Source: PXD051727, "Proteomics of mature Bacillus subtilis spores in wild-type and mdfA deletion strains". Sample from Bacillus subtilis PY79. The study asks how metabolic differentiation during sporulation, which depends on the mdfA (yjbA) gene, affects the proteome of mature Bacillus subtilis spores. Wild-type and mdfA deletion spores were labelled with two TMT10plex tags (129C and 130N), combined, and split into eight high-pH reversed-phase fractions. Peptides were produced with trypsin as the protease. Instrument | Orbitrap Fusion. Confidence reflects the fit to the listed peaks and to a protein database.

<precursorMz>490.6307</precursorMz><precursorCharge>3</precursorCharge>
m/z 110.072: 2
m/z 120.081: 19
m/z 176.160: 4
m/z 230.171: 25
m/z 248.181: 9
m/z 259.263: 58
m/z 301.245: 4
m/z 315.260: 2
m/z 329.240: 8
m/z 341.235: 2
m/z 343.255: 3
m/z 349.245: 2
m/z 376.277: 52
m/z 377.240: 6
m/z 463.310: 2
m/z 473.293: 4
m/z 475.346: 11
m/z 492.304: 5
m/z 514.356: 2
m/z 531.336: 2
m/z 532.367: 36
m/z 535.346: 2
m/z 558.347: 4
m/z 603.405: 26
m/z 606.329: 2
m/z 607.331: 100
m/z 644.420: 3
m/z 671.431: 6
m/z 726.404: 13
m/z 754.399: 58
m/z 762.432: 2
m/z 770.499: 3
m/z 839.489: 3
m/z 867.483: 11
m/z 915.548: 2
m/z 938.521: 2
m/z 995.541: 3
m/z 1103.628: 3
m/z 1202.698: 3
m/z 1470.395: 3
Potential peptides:
* (+229.16)-VYDFLAGVK(+229.16) (prob. 99%)
Calculated monoisotopic mass: 1468.8695 Da
Intensity explained: 74%
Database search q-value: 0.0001
Source protein: Aerobic glycerol-3-phosphate dehydrogenase (glpD, P18158)
Protein positions: 127-135
Organism: Bacillus subtilis
Residues whose order the peaks leave open: none
Peak annotations:
120.081,immonium F
230.171,intact tag
301.245,a1
329.240,b1
376.277,y1
475.346,y2
492.304,b2
514.356,y3-18
532.367,y3
603.405,y4
607.331,b3
726.404,a4
754.399,b4
839.489,a5
867.483,b5
938.521,b6
995.541,b7